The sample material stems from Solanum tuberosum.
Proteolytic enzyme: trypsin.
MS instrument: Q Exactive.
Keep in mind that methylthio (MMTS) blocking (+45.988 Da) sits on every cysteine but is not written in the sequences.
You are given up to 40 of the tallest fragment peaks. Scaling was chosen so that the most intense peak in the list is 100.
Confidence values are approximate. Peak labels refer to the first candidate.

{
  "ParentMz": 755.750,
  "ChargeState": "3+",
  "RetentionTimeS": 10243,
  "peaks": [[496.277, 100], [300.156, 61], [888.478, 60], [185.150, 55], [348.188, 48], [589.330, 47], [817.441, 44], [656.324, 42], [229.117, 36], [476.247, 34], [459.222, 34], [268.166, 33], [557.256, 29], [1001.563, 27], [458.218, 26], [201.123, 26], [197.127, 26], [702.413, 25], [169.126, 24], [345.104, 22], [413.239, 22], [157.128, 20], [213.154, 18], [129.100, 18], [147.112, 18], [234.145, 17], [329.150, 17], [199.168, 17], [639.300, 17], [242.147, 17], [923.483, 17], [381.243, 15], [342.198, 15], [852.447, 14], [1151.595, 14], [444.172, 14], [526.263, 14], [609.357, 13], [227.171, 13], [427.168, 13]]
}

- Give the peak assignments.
  y1 +K = 147.112; y2 +S = 234.145; y3 +N = 348.188; y4 +Q = 476.247; y5 +L = 589.330; y6 +I = 702.413; y7 +D = 817.441; y8 +A = 888.478; y9 +L = 1001.563; b5 = 557.256; b6 +V = 656.324; b8 +PV = 852.447; b9 +A = 923.483; b11 +LD = 1151.595; y4-NH3 = 459.222; b6-NH3 = 639.300; VP internal = 197.127; LD-CO internal = 201.123; LD internal = 229.117; PVA internal = 268.166; ALD internal = 300.156; DND internal = 345.104; ALDI internal = 413.239; DNDV internal = 444.172; PVALD internal = 496.277; PVALDI internal = 609.357

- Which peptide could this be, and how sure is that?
  1. VLDNDVPVALDILADILQNSK | 0.99

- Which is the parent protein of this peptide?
  mitochondrial processing peptidase (Q9T2S8), residues 184 to 204 (not unique: other genes encoding it, 2).

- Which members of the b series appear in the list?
  b5, b6, b8, b9 and b11.